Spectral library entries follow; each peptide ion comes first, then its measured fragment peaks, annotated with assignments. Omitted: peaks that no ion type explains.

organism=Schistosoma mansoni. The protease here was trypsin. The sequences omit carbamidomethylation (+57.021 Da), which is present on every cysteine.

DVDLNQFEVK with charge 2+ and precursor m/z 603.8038
#1 m/z 84.044 | RelativeIntensity 4 | ion immonium E-H2O
#2 m/z 84.081 | RelativeIntensity 12 | ion immonium K-NH3
#3 m/z 86.097 | RelativeIntensity 31 | ion immonium L/I
#4 m/z 88.040 | RelativeIntensity 6 | ion a1
#5 m/z 101.071 | RelativeIntensity 4 | ion immonium Q
#6 m/z 102.055 | RelativeIntensity 3 | ion immonium E
#7 m/z 120.081 | RelativeIntensity 14 | ion immonium F
#8 m/z 129.102 | RelativeIntensity 14 | ion y1-H2O
#9 m/z 130.086 | RelativeIntensity 7 | ion y1-NH3
#10 m/z 147.113 | RelativeIntensity 11 | ion y1
#11 m/z 187.108 | RelativeIntensity 100 | ion a2
#12 m/z 201.123 | RelativeIntensity 11 | ion DL-CO internal
#13 m/z 215.102 | RelativeIntensity 20 | ion b2
#14 m/z 229.119 | RelativeIntensity 4 | ion DL internal
#15 m/z 243.109 | RelativeIntensity 7 | ion NQ internal
#16 m/z 246.181 | RelativeIntensity 7 | ion y2
#17 m/z 330.130 | RelativeIntensity 17 | ion b3
#18 m/z 357.214 | RelativeIntensity 6 | ion y3-H2O
#19 m/z 375.225 | RelativeIntensity 5 | ion y3
#20 m/z 519.221 | RelativeIntensity 5 | ion NQFE internal
#21 m/z 522.294 | RelativeIntensity 11 | ion y4
#22 m/z 650.353 | RelativeIntensity 5 | ion y5
#23 m/z 764.394 | RelativeIntensity 28 | ion y6
#24 m/z 860.451 | RelativeIntensity 3 | ion y7-NH3
#25 m/z 877.480 | RelativeIntensity 14 | ion y7
#26 m/z 975.479 | RelativeIntensity 2 | ion y8-NH3
#27 m/z 992.508 | RelativeIntensity 36 | ion y8
Confidence: confident

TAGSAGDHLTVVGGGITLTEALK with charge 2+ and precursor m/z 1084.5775
#1 m/z 231.098 | RelativeIntensity 7 | ion TE internal
#2 m/z 260.197 | RelativeIntensity 17 | ion y2
#3 m/z 331.234 | RelativeIntensity 22 | ion y3
#4 m/z 460.277 | RelativeIntensity 12 | ion y4
#5 m/z 560.231 | RelativeIntensity 7 | ion b7
#6 m/z 561.324 | RelativeIntensity 31 | ion y5
#7 m/z 669.295 | RelativeIntensity 22 | ion a8
#8 m/z 674.409 | RelativeIntensity 6 | ion y6
#9 m/z 679.278 | RelativeIntensity 14 | ion b8-H2O
#10 m/z 697.291 | RelativeIntensity 36 | ion b8
#11 m/z 775.458 | RelativeIntensity 14 | ion y7
#12 m/z 782.380 | RelativeIntensity 23 | ion a9
#13 m/z 792.367 | RelativeIntensity 8 | ion b9-H2O
#14 m/z 810.375 | RelativeIntensity 55 | ion b9
#15 m/z 893.411 | RelativeIntensity 15 | ion b10-H2O
#16 m/z 911.420 | RelativeIntensity 37 | ion b10
#17 m/z 992.486 | RelativeIntensity 45 | ion b11-H2O
#18 m/z 1010.493 | RelativeIntensity 40 | ion b11
#19 m/z 1059.606 | RelativeIntensity 88 | ion y11
#20 m/z 1109.552 | RelativeIntensity 45 | ion b12
#21 m/z 1158.671 | RelativeIntensity 82 | ion y12
#22 m/z 1257.734 | RelativeIntensity 18 | ion y13
#23 m/z 1280.616 | RelativeIntensity 22 | ion b15
#24 m/z 1358.789 | RelativeIntensity 100 | ion y14
#25 m/z 1393.698 | RelativeIntensity 36 | ion b16
#26 m/z 1471.868 | RelativeIntensity 10 | ion y15
#27 m/z 1494.735 | RelativeIntensity 8 | ion b17
#28 m/z 1608.911 | RelativeIntensity 7 | ion y16
Confidence: confident

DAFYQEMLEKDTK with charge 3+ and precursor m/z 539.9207
#1 m/z 120.081 | RelativeIntensity 100 | ion immonium F
#2 m/z 129.102 | RelativeIntensity 23 | ion y1-H2O
#3 m/z 130.086 | RelativeIntensity 7 | ion y1-NH3
#4 m/z 136.076 | RelativeIntensity 69 | ion immonium Y
#5 m/z 147.113 | RelativeIntensity 11 | ion y1
#6 m/z 159.076 | RelativeIntensity 47 | ion a2
#7 m/z 187.071 | RelativeIntensity 16 | ion b2
#8 m/z 230.150 | RelativeIntensity 6 | ion y2-H2O
#9 m/z 248.160 | RelativeIntensity 30 | ion y2
#10 m/z 258.108 | RelativeIntensity 5 | ion QE internal
#11 m/z 283.144 | RelativeIntensity 24 | ion FY-CO internal
#12 m/z 292.129 | RelativeIntensity 10 | ion YQ internal
#13 m/z 311.139 | RelativeIntensity 3 | ion FY internal
#14 m/z 334.140 | RelativeIntensity 3 | ion b3
#15 m/z 345.177 | RelativeIntensity 3 | ion y3-H2O
#16 m/z 363.188 | RelativeIntensity 5 | ion y3
#17 m/z 421.172 | RelativeIntensity 6 | ion YQE internal
#18 m/z 491.282 | RelativeIntensity 12 | ion y4
#19 m/z 620.324 | RelativeIntensity 14 | ion y5
#20 m/z 733.408 | RelativeIntensity 14 | ion y6
#21 m/z 864.451 | RelativeIntensity 19 | ion y7
#22 m/z 975.476 | RelativeIntensity 7 | ion y8-H2O
#23 m/z 993.493 | RelativeIntensity 33 | ion y8
#24 m/z 1104.525 | RelativeIntensity 10 | ion y9-NH3
#25 m/z 1121.552 | RelativeIntensity 3 | ion y9
Confidence: confident

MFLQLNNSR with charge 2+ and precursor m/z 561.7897
#1 m/z 84.045 | RelativeIntensity 12 | ion immonium Q-NH3
#2 m/z 86.097 | RelativeIntensity 99 | ion immonium L/I
#3 m/z 87.056 | RelativeIntensity 6 | ion immonium N
#4 m/z 101.071 | RelativeIntensity 11 | ion immonium Q
#5 m/z 104.053 | RelativeIntensity 27 | ion immonium M
#6 m/z 120.081 | RelativeIntensity 41 | ion immonium F
#7 m/z 175.119 | RelativeIntensity 16 | ion y1
#8 m/z 242.151 | RelativeIntensity 8 | ion LQ internal
#9 m/z 251.121 | RelativeIntensity 88 | ion a2
#10 m/z 279.116 | RelativeIntensity 30 | ion b2
#11 m/z 392.201 | RelativeIntensity 11 | ion b3
#12 m/z 490.238 | RelativeIntensity 30 | ion y4
#13 m/z 603.321 | RelativeIntensity 72 | ion y5
#14 m/z 714.354 | RelativeIntensity 24 | ion y6-NH3
#15 m/z 731.380 | RelativeIntensity 74 | ion y6
#16 m/z 827.438 | RelativeIntensity 8 | ion y7-NH3
#17 m/z 844.463 | RelativeIntensity 100 | ion y7
#18 m/z 991.542 | RelativeIntensity 16 | ion y8
Confidence: confident